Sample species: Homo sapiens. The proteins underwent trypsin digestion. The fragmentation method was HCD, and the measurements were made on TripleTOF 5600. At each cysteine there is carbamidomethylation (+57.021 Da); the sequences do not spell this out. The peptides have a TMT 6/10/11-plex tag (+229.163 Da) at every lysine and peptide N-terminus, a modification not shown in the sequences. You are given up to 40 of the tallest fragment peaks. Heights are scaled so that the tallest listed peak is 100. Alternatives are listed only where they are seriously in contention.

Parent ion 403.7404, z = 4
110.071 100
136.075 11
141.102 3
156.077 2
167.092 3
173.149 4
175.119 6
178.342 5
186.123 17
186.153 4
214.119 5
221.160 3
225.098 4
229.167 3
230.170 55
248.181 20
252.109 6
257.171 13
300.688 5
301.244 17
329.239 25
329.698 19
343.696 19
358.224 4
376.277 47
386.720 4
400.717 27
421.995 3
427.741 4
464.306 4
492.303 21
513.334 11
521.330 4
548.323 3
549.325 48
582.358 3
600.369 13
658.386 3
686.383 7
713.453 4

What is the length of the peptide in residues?
Peptide length = 10 residues.

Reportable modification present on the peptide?
The answer is no.

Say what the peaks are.
mz,ion
376.277,y1 +K
513.334,y2 +H
257.171,y2^2
600.369,y3 +S
300.688,y3^2
713.453,y4 +I
329.239,b1 +V
492.303,b2 +Y
549.325,b3 +G
686.383,b4 +H
343.696,b4^2
400.717,b5^2 +N
582.358,y3-H2O
301.244,a1
464.306,a2
521.330,a3
658.386,a4
186.123,internal-NV-CO
214.119,internal-NV
225.098,internal-SH
252.109,internal-HN
110.071,immonium H
136.075,immonium Y
230.170,whole tag

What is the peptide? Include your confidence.
* VYGHNVISHK, 99%